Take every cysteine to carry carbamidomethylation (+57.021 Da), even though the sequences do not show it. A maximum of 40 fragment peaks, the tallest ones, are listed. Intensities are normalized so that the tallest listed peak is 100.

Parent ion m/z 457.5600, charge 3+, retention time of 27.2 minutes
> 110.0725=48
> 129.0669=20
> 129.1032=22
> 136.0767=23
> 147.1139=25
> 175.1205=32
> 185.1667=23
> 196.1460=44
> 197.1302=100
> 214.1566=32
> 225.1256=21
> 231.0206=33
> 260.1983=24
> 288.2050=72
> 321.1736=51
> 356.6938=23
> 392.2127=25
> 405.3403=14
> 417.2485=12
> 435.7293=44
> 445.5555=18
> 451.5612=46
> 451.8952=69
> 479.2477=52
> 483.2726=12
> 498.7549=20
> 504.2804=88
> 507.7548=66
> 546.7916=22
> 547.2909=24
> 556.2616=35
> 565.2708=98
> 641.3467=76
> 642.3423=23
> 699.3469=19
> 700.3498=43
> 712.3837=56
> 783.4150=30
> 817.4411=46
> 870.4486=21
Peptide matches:
  QLN[+0.9840]GSSAAHSEIR | fairly confident, 90%
Modified residues: deamidation on N3; Share of listed intensity explained: 66%; Backbone bonds with an ion: 11 of 12; Measured neutral mass: 1369.658 Da; Stretches of unproven order: Q1-L2
Marked peaks: {"y11++": 565.2708, "y4": 504.2804, "y5": 641.3467, "y2": 288.2050, "prec-NH3+++": 451.8952, "y10++": 507.7548, "y6": 712.3837, "y9++": 479.2477, "y5++": 321.1736, "imm. H": 110.0725, "prec-H2O+++": 451.5612, "y8++": 435.7293, "y11-H2O++": 556.2616, "y1": 175.1205, "a2": 214.1566, "y7": 783.4150, "y7++": 392.2127, "y6++": 356.6938, "b2-NH3": 225.1256, "y8": 870.4486, "y10-H2O++": 498.7549, "y3": 417.2485}

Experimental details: Origin (species): Homo sapiens. Tandem mass spectra were obtained by HCD.